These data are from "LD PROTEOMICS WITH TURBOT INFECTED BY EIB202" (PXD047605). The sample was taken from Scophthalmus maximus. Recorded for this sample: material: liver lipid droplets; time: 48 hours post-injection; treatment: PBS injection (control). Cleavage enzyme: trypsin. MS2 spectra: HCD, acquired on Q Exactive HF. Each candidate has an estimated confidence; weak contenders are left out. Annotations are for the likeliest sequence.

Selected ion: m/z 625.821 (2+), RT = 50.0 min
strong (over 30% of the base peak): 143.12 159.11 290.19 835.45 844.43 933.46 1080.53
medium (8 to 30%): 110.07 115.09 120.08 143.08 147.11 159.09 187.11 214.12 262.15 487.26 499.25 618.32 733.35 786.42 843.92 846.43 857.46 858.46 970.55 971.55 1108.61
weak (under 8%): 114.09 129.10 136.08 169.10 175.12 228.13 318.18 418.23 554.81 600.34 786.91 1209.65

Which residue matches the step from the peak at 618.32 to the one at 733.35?
The step is 115.03; aspartate (D) has residue mass 115.03 and matches it.

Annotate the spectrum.
175.12 [y1 +R], 262.15 [y2 +S], 618.32 [y5 +LQD], 733.35 [y6 +D], 846.43 [y7 +L], 933.46 [y8 +S], 1080.53 [y9 +F], 318.18 [b2 +[Carbamidomethyl]-IF], 143.12 [a1], 290.19 [a2], 120.08 [imm(F)]

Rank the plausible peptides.
[Carbamidomethyl]-IFSLDLQDSR [fairly high, 85%] or none of these [very low, 15%]

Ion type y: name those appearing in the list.
y1, y2, y5, y6, y7, y8 and y9.

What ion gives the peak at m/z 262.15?
Peak at m/z 262.15, assigned y2: the last 2 residues (SR), charge 1+.

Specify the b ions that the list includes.
b2.

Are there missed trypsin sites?
None.